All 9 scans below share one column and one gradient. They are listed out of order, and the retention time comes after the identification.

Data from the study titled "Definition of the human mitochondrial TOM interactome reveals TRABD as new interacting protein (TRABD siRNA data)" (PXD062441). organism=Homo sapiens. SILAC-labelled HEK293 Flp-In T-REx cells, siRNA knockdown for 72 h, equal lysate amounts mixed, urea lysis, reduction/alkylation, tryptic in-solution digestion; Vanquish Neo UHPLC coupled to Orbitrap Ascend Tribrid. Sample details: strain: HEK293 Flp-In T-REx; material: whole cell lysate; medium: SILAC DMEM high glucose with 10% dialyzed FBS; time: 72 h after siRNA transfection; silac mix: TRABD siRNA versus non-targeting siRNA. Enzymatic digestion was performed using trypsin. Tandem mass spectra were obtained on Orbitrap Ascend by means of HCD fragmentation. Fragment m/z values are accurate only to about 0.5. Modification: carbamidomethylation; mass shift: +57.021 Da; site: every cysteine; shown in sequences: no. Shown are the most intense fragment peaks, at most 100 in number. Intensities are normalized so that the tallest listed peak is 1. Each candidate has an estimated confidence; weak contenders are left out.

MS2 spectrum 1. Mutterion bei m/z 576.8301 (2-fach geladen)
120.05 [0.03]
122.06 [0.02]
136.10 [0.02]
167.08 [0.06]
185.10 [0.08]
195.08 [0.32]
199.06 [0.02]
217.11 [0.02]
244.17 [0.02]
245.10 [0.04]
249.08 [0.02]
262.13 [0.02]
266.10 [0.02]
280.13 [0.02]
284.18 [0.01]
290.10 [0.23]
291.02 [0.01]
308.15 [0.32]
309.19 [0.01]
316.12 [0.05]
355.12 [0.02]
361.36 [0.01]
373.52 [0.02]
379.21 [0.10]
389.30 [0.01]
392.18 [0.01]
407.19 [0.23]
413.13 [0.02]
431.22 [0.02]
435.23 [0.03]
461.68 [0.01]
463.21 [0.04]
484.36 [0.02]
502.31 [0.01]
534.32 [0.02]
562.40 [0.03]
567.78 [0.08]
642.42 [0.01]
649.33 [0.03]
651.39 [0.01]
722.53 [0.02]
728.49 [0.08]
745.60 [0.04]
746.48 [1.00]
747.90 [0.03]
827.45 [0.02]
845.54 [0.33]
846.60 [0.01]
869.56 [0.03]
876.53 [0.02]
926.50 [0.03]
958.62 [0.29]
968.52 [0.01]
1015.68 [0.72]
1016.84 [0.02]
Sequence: HGLVPFAFVR(+10.01)
Estimated probability: 0.99
Ions assigned: {"746.48": "y6", "1015.68": "y9", "845.54": "y7", "195.08": "b2", "308.15": "b3", "958.62": "y8", "407.19": "b4", "290.10": "b3-H2O", "379.21": "a4", "567.78": "prec-H2O++", "728.49": "y6-H2O", "185.10": "y1", "649.33": "y5", "120.05": "Imm-F", "435.23": "b8++", "869.56": "b8", "280.13": "a3", "827.45": "y7-H2O", "484.36": "y4-H2O", "1016.84": "y9 13C", "502.31": "y4", "284.18": "y2", "846.60": "y7 13C", "651.39": "b6", "968.52": "b9"}
RT: 60.9 min

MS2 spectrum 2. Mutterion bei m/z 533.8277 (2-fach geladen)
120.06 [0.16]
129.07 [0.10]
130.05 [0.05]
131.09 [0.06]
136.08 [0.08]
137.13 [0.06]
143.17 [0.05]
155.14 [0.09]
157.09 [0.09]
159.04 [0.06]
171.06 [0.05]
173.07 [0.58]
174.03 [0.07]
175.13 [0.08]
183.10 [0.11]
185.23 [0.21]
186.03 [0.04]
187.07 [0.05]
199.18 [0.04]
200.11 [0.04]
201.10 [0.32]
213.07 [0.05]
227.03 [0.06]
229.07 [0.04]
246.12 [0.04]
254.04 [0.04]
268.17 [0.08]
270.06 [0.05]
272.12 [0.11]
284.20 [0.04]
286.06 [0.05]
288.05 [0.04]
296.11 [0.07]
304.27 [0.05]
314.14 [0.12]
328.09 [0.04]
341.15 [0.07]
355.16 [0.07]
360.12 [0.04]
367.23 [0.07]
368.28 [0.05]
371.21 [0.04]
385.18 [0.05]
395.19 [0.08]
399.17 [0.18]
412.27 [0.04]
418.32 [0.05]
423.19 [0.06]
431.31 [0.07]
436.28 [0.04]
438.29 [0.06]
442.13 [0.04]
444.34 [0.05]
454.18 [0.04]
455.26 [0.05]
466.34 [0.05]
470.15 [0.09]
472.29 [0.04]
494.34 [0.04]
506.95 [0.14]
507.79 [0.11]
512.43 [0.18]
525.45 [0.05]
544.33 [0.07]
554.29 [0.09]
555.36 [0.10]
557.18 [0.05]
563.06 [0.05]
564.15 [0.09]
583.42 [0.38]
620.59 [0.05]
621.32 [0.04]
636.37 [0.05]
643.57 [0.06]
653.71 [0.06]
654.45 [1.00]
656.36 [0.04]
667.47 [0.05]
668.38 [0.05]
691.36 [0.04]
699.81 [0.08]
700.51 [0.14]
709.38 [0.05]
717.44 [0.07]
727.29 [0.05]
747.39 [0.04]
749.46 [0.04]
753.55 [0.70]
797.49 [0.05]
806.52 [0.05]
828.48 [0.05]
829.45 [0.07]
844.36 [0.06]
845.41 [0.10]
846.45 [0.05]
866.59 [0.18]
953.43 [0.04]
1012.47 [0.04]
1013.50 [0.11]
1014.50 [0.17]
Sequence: EAIVAALLTR(+10.01)
Estimated probability: 0.99
Ions assigned: {"654.45": "y6", "753.55": "y7", "173.07": "a2", "583.42": "y5", "201.10": "b2", "185.23": "y1", "866.59": "y8", "399.17": "y3", "512.43": "y4", "314.14": "b3", "183.10": "b2-H2O", "555.36": "b6", "268.17": "y2-H2O", "395.19": "b4-H2O", "296.11": "b3-H2O", "668.38": "b7", "466.34": "b5-H2O", "494.34": "y4-H2O"}
RT: 61.3 min

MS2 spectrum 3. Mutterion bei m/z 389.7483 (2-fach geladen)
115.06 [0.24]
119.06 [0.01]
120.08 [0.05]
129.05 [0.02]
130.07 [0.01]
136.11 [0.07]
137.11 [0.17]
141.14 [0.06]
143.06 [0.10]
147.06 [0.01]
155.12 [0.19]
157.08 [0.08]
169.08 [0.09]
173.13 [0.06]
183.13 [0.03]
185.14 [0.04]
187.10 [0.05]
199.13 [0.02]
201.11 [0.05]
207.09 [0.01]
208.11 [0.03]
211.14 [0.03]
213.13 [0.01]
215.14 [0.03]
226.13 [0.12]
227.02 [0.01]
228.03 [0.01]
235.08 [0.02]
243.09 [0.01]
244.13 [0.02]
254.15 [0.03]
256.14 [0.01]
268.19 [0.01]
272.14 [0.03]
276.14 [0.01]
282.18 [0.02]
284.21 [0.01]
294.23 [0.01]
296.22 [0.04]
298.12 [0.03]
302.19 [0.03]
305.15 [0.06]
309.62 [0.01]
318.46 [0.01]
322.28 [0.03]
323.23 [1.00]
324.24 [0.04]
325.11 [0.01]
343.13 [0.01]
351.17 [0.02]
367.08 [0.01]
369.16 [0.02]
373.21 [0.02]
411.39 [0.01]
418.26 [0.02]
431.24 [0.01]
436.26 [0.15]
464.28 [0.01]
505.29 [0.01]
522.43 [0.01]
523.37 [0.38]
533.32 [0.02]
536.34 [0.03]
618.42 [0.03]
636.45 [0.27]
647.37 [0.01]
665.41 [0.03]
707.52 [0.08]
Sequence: AALSLPAK(+8.01)
Estimated probability: 0.99
Ions assigned: {"323.23": "y3", "523.37": "y5", "636.45": "y6", "115.06": "a2", "155.12": "y1", "137.11": "y1-H2O", "436.26": "y4", "226.13": "y2", "143.06": "b2", "707.52": "y7", "305.15": "y3-H2O", "618.42": "y6-H2O", "208.11": "y2-H2O", "418.26": "y4-H2O"}
RT: 32.1 min

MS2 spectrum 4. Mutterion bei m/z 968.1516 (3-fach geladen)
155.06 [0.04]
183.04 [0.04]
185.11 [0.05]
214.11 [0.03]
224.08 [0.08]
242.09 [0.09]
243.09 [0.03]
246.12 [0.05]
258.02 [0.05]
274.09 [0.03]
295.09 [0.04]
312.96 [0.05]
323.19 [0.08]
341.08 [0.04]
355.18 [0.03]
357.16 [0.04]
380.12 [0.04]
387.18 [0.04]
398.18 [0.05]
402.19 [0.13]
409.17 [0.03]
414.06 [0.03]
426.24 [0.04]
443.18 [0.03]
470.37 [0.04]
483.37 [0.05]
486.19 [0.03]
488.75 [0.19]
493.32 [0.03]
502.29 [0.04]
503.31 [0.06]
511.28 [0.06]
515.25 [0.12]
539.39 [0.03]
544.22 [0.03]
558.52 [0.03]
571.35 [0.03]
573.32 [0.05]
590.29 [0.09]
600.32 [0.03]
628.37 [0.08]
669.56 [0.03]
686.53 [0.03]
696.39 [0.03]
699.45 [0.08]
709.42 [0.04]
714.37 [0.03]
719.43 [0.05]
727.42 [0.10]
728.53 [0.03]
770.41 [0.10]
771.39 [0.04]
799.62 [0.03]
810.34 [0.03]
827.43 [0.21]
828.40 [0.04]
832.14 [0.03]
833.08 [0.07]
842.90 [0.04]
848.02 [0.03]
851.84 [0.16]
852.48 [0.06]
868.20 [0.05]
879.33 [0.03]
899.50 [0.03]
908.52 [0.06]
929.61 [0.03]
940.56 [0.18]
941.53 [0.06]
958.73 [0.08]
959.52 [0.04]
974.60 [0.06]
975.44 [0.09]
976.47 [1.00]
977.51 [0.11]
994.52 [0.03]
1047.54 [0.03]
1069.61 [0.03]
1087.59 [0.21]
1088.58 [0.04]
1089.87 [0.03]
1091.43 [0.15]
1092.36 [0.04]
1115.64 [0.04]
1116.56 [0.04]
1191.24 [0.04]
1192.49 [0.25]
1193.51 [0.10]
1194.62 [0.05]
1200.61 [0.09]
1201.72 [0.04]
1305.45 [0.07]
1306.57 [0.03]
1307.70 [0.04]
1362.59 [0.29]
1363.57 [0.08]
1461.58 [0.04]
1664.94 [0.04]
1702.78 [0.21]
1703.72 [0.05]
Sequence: CLQILAAGLFLPGSVGITDPCESGNFR(+10.01)
Estimated probability: 0.99
Ions assigned: {"976.47": "y8", "1362.59": "y12", "1192.49": "y10", "1702.78": "y16", "1087.59": "b10", "827.43": "b8", "488.75": "y8++", "940.56": "b9", "851.84": "y16++", "1091.43": "y9", "402.19": "b3", "515.25": "b4", "977.51": "y8 13C", "770.41": "b7", "1193.51": "y10 13C", "590.29": "y5", "1200.61": "b11 or b23++", "1363.57": "y12 13C", "224.08": "y3++", "699.45": "b6", "628.37": "b5", "908.52": "y17++", "503.31": "y4", "941.53": "b9 13C", "1703.72": "y16 13C", "246.12": "a2", "185.11": "y1", "719.43": "y6", "771.39": "b7 13C", "1092.36": "y9 13C", "828.40": "b8 13C", "1461.58": "y13", "1088.58": "b10 13C", "486.19": "y4-NH3", "274.09": "b2", "879.33": "y7", "1069.61": "b10-H2O"}
RT: 72.6 min

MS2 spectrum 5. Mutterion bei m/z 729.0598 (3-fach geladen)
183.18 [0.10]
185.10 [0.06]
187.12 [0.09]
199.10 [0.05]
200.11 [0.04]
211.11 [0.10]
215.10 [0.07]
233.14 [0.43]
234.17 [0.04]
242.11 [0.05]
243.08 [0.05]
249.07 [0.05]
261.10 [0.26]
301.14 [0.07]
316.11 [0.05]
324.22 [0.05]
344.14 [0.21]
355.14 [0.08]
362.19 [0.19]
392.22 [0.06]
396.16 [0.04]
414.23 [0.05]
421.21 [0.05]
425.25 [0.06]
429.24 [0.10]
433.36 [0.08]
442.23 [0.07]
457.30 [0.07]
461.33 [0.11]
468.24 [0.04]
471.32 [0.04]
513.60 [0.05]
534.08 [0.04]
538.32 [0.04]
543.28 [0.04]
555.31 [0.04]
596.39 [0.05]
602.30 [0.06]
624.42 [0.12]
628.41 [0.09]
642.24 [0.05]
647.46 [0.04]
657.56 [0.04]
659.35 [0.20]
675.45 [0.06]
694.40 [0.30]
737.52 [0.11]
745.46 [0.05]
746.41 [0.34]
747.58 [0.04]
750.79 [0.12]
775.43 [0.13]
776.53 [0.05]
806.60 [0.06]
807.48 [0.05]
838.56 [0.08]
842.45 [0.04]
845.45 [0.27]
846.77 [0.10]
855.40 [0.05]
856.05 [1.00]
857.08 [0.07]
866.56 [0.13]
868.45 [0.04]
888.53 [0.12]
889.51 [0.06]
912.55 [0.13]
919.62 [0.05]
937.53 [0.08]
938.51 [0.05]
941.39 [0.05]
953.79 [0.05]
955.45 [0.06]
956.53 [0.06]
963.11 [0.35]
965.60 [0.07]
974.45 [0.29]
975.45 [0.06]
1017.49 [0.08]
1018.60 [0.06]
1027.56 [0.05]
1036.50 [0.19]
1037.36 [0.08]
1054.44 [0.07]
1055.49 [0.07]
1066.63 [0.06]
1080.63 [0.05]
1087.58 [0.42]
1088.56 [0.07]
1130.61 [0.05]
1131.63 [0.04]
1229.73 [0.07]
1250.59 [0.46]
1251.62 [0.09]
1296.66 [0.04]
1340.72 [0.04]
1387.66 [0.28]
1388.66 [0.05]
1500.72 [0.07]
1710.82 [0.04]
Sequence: LFTLPLLHYLEVSGCGSLR(+10.01)
Estimated probability: 0.99
Ions assigned: {"856.05": "y15++", "1250.59": "y11", "233.14": "a2", "1087.58": "y10", "963.11": "y17++", "746.41": "y7", "694.40": "y12++", "974.45": "y9", "1387.66": "y12", "845.45": "y8", "261.10": "b2", "344.14": "b3-H2O", "659.35": "y6", "362.19": "b3", "1036.50": "y18++", "912.55": "y16++", "750.79": "y13++", "1251.62": "y11 13C", "1088.56": "y10 13C", "457.30": "b4-H2O", "1500.72": "y13", "442.23": "y4", "425.25": "y4-NH3", "185.10": "y1", "602.30": "y5", "975.45": "y9 13C", "1388.66": "y12 13C", "1080.63": "b9-H2O", "1340.72": "b11", "1710.82": "y15", "747.58": "y7 13C", "468.24": "b8++"}
RT: 73.3 min

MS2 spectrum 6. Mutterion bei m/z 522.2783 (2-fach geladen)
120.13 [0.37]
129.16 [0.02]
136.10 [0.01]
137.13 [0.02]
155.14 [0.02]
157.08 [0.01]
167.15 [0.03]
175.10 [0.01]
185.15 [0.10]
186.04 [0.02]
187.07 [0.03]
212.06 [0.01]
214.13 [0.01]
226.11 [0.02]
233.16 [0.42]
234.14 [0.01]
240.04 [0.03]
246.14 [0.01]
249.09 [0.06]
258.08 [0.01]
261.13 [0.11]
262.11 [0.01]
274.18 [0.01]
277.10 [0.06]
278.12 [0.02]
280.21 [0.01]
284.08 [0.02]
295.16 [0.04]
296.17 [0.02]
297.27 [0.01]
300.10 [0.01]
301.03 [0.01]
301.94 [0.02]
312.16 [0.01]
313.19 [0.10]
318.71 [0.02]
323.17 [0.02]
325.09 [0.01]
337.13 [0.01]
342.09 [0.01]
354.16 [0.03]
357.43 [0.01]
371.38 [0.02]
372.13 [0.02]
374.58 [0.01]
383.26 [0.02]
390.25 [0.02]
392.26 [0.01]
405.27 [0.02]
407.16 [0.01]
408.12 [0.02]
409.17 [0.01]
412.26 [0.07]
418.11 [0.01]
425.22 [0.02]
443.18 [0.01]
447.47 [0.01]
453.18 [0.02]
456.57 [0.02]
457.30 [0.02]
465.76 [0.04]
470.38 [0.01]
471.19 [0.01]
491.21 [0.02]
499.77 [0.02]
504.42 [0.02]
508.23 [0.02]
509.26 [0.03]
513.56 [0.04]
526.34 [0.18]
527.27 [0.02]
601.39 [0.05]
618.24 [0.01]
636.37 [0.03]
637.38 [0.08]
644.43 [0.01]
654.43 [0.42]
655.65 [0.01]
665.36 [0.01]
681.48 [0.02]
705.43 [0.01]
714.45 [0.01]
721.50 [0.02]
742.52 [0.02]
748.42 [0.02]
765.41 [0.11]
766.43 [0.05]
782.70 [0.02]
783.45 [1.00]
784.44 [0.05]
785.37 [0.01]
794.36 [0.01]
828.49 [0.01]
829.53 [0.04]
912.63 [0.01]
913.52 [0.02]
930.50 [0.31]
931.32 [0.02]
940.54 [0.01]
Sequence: LFEQNVQR(+10.01)
Estimated probability: 0.99
Ions assigned: {"783.45": "y6", "233.16": "a2", "654.43": "y5", "120.13": "Imm-F", "930.50": "y7", "526.34": "y4", "261.13": "b2", "765.41": "y6-H2O", "313.19": "y2", "185.15": "y1", "637.38": "y5-NH3", "412.26": "y3", "784.44": "y6 13C", "295.16": "y2-H2O", "465.76": "y7++", "636.37": "y5-H2O", "167.15": "y1-H2O", "509.26": "y4-NH3", "913.52": "y7-NH3", "931.32": "y7 13C", "527.27": "y4 13C"}
RT: 25.4 min

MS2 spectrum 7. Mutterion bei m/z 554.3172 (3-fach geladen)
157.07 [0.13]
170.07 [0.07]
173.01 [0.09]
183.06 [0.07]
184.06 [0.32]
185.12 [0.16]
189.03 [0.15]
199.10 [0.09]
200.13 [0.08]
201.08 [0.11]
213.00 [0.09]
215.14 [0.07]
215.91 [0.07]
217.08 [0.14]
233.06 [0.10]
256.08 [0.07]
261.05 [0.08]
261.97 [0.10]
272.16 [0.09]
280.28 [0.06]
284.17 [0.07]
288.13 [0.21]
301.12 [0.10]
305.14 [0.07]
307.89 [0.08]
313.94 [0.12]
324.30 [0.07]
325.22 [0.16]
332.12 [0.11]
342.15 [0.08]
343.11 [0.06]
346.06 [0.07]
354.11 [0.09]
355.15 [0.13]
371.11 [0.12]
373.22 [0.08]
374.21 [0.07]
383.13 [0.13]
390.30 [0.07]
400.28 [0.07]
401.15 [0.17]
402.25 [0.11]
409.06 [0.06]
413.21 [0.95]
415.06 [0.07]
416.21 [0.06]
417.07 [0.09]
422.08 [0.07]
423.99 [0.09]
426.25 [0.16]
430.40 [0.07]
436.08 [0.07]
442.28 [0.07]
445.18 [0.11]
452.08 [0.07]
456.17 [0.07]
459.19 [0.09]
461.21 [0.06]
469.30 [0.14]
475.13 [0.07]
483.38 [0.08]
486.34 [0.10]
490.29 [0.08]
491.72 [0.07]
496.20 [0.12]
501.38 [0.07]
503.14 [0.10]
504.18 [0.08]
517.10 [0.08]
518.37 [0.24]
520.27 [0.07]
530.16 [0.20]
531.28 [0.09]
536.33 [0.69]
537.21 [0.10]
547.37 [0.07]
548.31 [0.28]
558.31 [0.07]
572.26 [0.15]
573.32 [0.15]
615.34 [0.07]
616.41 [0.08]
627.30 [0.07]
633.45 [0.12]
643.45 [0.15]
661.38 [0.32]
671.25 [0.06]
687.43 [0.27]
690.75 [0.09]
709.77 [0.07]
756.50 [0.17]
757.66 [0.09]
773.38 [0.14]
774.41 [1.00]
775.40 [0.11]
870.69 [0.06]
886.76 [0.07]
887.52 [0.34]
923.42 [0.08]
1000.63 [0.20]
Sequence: SEALFLLLSNFTGLK(+8.01)
Estimated probability: 0.99
Ions assigned: {"774.41": "y7 or b7", "887.52": "y8 or b8", "661.38": "b6", "548.31": "b5", "687.43": "y6", "288.13": "b3", "1000.63": "y9", "401.15": "b4", "325.22": "y3", "426.25": "y4", "189.03": "a2", "573.32": "y5", "217.08": "b2", "199.10": "b2-H2O", "373.22": "a4", "520.27": "a5"}
RT: 76.2 min

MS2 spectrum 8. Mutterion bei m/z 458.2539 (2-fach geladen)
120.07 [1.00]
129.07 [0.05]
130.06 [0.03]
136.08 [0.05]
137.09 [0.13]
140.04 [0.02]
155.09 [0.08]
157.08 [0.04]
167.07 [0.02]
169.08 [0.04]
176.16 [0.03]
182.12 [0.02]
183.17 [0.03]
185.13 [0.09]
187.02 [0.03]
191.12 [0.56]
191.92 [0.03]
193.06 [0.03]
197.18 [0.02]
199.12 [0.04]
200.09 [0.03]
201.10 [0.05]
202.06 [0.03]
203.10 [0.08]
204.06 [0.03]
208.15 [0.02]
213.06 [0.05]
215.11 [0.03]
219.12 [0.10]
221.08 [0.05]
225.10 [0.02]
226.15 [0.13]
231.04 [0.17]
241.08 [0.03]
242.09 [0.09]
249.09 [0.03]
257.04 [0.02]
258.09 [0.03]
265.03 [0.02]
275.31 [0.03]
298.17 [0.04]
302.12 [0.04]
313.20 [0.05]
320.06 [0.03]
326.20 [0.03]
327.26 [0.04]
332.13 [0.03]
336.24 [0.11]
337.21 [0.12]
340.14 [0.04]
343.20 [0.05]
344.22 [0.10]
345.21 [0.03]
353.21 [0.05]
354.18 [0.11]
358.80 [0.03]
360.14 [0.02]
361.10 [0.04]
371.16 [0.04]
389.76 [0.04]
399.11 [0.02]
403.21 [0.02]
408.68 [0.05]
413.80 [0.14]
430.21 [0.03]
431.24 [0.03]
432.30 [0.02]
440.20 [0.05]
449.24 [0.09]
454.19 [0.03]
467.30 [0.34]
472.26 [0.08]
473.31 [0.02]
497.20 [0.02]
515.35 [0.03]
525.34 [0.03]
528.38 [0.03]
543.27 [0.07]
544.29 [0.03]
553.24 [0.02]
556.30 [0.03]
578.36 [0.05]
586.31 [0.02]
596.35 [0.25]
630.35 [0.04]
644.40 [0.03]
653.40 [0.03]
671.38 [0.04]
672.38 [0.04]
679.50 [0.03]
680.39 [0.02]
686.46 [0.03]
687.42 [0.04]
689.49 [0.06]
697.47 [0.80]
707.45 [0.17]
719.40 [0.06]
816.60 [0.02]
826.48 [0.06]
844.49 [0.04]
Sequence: AFTELQAK(+8.01)
Estimated probability: 0.99
Ions assigned: {"120.07": "Imm-F", "697.47": "y6", "191.12": "a2", "467.30": "y4", "596.35": "y5", "413.80": "y7-H2O++", "137.09": "y1-H2O", "226.15": "y2", "337.21": "y3-NH3", "354.18": "y3", "336.24": "y3-H2O", "219.12": "b2", "155.09": "y1", "826.48": "y7-H2O", "201.10": "b2-H2O", "578.36": "y5-H2O", "302.12": "b3-H2O", "844.49": "y7", "431.24": "b4-H2O", "208.15": "y2-H2O"}
RT: 27.5 min

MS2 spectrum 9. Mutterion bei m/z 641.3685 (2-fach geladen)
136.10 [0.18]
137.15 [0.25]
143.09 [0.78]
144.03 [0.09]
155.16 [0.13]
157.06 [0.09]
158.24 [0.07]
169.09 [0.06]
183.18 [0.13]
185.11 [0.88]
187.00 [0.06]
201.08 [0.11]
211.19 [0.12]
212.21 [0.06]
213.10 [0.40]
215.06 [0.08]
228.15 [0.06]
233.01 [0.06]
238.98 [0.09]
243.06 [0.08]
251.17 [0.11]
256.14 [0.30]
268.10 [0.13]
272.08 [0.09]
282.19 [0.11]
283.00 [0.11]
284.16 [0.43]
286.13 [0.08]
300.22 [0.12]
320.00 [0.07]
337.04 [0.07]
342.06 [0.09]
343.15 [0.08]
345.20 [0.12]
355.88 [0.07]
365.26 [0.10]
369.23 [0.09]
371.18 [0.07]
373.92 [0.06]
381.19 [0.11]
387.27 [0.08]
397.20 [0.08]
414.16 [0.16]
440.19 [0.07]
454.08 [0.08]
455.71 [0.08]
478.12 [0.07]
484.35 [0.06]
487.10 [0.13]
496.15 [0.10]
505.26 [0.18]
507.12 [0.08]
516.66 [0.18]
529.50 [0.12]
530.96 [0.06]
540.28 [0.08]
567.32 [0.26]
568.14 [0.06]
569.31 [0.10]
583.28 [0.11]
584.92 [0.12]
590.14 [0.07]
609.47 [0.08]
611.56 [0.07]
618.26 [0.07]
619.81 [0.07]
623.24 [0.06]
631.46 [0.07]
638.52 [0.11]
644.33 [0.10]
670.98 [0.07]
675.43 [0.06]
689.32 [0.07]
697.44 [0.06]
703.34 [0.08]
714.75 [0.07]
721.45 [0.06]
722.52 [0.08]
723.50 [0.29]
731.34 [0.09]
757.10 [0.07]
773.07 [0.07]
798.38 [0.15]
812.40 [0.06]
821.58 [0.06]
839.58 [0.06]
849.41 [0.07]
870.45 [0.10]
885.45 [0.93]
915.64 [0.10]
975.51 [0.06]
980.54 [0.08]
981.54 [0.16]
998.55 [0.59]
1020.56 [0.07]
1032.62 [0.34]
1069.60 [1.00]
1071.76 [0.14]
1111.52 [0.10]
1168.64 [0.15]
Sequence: IVAISCAADILK(+8.01)
Estimated probability: 0.99
Ions assigned: {"1069.60": "y10", "885.45": "y8", "185.11": "a2", "998.55": "y9", "284.16": "b3", "213.10": "b2", "256.14": "a3", "567.32": "y5", "137.15": "y1-H2O", "981.54": "y9-NH3", "798.38": "y7", "1168.64": "y11", "268.10": "y2", "155.16": "y1", "584.92": "y11++", "381.19": "y3", "638.52": "y6", "251.17": "y2-NH3", "644.33": "b6", "369.23": "a4", "980.54": "y9-H2O", "397.20": "b4", "484.35": "b5", "568.14": "y5 13C", "697.44": "b7-H2O"}
RT: 60.7 min